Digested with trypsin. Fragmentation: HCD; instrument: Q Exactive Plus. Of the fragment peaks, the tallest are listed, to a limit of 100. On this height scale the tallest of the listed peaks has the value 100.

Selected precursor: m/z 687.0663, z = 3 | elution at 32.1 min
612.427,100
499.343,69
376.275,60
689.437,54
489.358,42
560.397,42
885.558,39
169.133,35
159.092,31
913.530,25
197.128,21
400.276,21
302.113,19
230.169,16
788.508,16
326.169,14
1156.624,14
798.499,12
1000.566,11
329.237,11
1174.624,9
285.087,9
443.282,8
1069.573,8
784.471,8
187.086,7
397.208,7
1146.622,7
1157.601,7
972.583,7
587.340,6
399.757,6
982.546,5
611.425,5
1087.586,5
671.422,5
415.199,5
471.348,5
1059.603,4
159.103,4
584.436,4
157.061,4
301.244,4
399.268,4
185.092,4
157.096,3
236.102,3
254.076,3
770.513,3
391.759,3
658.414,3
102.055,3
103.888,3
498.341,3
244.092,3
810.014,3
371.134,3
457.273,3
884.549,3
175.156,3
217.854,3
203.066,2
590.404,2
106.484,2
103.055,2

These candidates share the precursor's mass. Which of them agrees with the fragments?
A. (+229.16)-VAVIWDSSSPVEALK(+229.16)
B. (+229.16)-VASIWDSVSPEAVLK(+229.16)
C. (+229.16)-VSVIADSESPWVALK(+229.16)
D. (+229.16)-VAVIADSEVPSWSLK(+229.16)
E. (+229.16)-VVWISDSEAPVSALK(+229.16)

It's A: (+229.16)-VAVIWDSSSPVEALK(+229.16). Matched ions (b and y): 17 for A, 10 for B, 4 for C, 7 for D and 4 for E.

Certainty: very high
Peaks accounted for: b4+ = 612.427, b3+ = 499.343, y1+ = 376.275, y4+ = 689.437, y2+ = 489.358, y3+ = 560.397, y6+ = 885.558, internal-PV-CO = 169.133, immonium W = 159.092, b6+ = 913.530, internal-PV = 197.128, b2+ = 400.276, internal-WD = 302.113, tag ion = 230.169, y5+ = 788.508, internal-PVE = 326.169, b9-H2O+ = 1156.624, b5+ = 798.499, b7+ = 1000.566, b1+ = 329.237, b9+ = 1174.624, y6++ = 443.282, b8-H2O+ = 1069.573, internal-PVEA = 397.208, y7+ = 972.583, b7-H2O+ = 982.546, b8+ = 1087.586, y4-H2O+ = 671.422, internal-IWD = 415.199, a3+ = 471.348, a8+ = 1059.603, a1+ = 301.244, internal-SP = 185.092, internal-SP-CO = 157.096, a5+ = 770.513, immonium E = 102.055, internal-DS = 203.066